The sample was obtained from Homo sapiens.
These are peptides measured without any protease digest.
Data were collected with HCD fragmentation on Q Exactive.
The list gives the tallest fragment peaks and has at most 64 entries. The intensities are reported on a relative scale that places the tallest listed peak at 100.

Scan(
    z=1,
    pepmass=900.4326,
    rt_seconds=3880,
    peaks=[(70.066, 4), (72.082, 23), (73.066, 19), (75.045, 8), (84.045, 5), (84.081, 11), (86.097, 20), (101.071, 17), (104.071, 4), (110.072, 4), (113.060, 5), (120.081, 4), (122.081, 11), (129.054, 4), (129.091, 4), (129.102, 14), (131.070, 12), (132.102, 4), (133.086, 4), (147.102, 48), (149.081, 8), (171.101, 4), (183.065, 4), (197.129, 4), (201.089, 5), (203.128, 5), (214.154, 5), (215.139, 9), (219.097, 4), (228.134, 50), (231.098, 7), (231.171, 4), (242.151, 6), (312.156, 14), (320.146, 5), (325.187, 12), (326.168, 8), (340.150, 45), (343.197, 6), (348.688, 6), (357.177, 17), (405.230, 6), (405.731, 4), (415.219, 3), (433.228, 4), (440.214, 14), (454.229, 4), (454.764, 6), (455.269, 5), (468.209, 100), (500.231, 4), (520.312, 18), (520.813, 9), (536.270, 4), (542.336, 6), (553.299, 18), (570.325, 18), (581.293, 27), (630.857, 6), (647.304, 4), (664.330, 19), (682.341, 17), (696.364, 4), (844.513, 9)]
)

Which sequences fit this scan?
[Gln->pyro-Glu]-QEVQITEA
Probability correct: 0.99
Other possibilities: none in contention

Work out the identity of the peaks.
72.082 (immonium V) | 84.045 (a1) | 86.097 (immonium L/I) | 101.071 (immonium Q) | 219.097 (y2) | 312.156 (a3) | 320.146 (y3) | 325.187 (internal QIT-H2O) | 340.150 (b3) | 343.197 (internal QIT) | 357.177 (internal EVQ) | 415.219 (y4-H2O) | 433.228 (y4) | 440.214 (a4) | 468.209 (b4) | 553.299 (a5) | 581.293 (b5) | 664.330 (b6-H2O) | 682.341 (b6)

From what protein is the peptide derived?
Ribonucleoside-diphosphate reductase subunit M2 (RRM2, P31350), residues 151 to 158.

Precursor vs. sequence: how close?
Error in ppm: +1.9 (calculated m/z 900.4309).